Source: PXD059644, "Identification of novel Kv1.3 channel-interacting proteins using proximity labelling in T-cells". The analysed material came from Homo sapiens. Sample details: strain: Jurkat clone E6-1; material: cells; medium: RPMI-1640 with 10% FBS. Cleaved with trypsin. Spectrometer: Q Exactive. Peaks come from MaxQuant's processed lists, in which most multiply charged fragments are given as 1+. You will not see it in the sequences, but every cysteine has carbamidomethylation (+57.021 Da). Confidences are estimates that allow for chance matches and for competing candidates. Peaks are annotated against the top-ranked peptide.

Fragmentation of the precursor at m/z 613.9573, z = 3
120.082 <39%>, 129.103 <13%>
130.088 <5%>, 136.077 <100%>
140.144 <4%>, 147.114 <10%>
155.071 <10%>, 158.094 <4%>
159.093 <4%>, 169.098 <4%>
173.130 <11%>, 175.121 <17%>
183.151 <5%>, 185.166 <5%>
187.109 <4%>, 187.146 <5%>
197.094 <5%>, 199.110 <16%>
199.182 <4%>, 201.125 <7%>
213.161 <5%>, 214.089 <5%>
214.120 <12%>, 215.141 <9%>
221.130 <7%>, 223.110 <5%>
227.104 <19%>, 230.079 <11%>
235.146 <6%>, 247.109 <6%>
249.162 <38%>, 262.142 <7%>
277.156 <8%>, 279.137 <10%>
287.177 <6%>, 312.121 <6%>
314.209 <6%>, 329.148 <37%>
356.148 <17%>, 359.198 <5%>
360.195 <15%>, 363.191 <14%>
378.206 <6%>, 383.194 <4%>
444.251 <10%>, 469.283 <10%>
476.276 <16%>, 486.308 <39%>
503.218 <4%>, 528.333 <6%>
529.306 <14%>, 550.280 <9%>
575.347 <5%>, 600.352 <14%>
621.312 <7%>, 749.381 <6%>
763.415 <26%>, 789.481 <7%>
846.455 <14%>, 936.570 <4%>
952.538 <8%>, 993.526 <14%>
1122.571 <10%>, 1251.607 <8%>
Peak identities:
120.082,imm(F)
136.077,imm(Y)
158.094,y1-NH3
175.121,y1
187.146,LT-CO internal
197.094,b2-NH3
199.110,PE-CO internal
214.120,b2
215.141,LT internal
227.104,PE internal
230.079,ND internal
235.146,y4-NH3^2+
312.121,b3-NH3
329.148,b3
356.148,PEE internal
469.283,y4-NH3
486.308,y4
503.218,PEEF internal
600.352,y5
763.415,y6
846.455,y7-CH4SO
993.526,y8-CH4SO
1122.571,y9-CH4SO
1251.607,y10-CH4SO
What it could be: {"VNDVPEEFM[Oxidation]YNPLTR": "good"}
Mods: oxidation on M9 | Formula: C81H122N20O27S | Calculated mass: 1838.8509 Da | Mass error: -0.5 ppm | Cleavages seen: 6 of 14 | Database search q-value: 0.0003 | Protein match: Protein transport protein Sec24B (SEC24B, O95487) | Residues: 632-646 | Taxon: Homo sapiens